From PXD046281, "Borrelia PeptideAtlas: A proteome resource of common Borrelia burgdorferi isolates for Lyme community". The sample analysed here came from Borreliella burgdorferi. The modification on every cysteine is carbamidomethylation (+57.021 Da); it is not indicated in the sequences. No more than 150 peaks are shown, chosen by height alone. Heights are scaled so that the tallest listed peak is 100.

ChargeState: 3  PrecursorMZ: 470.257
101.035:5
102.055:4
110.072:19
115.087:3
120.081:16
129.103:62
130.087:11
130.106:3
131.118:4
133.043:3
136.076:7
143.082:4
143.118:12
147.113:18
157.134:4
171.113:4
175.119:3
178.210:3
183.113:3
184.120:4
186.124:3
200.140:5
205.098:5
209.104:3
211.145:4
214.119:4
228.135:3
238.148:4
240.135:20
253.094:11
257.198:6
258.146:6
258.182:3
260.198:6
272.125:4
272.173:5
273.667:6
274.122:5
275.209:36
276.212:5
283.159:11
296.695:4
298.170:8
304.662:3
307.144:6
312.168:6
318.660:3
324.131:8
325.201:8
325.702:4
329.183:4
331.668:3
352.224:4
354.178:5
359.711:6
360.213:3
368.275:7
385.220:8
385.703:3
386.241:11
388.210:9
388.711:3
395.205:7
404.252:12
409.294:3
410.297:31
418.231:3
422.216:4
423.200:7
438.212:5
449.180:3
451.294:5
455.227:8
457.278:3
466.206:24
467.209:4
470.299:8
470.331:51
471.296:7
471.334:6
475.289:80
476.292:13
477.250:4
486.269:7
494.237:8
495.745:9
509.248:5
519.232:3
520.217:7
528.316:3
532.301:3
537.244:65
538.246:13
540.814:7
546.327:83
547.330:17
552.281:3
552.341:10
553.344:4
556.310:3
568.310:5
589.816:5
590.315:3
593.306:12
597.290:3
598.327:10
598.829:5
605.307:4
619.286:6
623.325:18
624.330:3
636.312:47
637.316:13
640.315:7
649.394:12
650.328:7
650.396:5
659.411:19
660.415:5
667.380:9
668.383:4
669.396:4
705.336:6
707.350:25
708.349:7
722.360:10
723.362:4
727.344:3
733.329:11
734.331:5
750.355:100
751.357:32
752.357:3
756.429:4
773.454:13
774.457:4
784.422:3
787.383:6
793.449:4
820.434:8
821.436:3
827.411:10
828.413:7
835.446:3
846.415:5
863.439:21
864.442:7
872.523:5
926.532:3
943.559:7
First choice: unknown
Observed mass: 1407.749 Da